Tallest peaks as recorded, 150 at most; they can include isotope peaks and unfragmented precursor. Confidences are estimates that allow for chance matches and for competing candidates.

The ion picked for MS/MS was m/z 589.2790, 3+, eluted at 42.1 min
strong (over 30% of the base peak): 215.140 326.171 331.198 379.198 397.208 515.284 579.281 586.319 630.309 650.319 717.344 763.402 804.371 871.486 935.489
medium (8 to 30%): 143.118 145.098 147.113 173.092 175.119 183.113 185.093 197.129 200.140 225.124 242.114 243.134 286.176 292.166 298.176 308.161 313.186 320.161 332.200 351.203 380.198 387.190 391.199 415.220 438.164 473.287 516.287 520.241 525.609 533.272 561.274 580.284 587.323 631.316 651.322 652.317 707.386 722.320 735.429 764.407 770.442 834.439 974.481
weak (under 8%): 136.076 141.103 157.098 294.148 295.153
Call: (cam)-VYAENSAGLSSPSDPSK
How sure: 70%
Not ruled out: n/a
Observed mass: 1764.815 Da
Annotated peaks: 136.076 -> imm Y, 147.113 -> y1+, 157.098 -> b1+, 292.166 -> a2+, 313.186 -> y3-H2O+, 320.161 -> b2+, 331.198 -> y3+, 332.200 -> y3+ isotope, 391.199 -> b3+, 520.241 -> b4+, 630.309 -> y6+, 631.316 -> y6+ isotope, 717.344 -> y7+, 804.371 -> y8+, 974.481 -> y10+

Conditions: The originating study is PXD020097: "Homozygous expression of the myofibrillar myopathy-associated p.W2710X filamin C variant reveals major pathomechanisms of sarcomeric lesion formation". Sample from Mus musculus. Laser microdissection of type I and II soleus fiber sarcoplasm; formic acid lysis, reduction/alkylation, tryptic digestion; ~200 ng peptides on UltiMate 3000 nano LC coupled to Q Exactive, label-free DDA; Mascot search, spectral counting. Sample details: material: soleus muscle fiber sarcoplasm, laser-microdissected; extract: tryptic digest. Enzymatic digestion was performed using trypsin. Spectrometer: Q Exactive.